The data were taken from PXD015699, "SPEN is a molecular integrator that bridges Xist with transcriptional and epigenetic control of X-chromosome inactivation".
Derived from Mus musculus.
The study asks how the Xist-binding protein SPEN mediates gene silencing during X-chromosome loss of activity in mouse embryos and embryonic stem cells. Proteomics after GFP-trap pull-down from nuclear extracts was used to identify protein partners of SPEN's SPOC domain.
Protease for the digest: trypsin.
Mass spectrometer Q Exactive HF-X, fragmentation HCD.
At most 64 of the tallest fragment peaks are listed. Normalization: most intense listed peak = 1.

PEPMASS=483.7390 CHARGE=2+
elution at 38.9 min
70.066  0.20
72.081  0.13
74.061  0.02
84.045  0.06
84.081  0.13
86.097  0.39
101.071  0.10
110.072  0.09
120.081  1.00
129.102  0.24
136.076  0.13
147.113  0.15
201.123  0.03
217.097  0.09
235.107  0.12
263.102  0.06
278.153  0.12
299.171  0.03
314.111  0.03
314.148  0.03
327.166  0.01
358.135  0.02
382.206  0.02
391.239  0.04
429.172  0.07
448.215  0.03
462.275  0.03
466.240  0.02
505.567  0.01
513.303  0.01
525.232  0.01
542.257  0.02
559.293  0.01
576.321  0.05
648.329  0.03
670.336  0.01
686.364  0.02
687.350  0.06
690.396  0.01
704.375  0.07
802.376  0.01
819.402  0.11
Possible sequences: {"FDQNAIMK": 0.99}
Modified residues: none
Calculated mass: 965.4641 Da
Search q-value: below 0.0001
Taxon: Mus musculus
Observed mass: 965.463 Da
Stretches of unproven order: none
Interpreted peaks: imm. Q-NH3 = 84.045; imm. K-NH3 = 84.081; imm. L/I = 86.097; imm. Q = 101.071; imm. F = 120.081; y1-H2O = 129.102; y1 = 147.113; a2 = 235.107; b2 = 263.102; y2 = 278.153; int. NAI = 299.171; int. QNA = 314.148; int. DQN = 358.135; y3 = 391.239; int. DQNA = 429.172; y4 = 462.275; y5-NH3 = 559.293; y5 = 576.321; y6-NH3 = 687.350; y6 = 704.375; y7-NH3 = 802.376; y7 = 819.402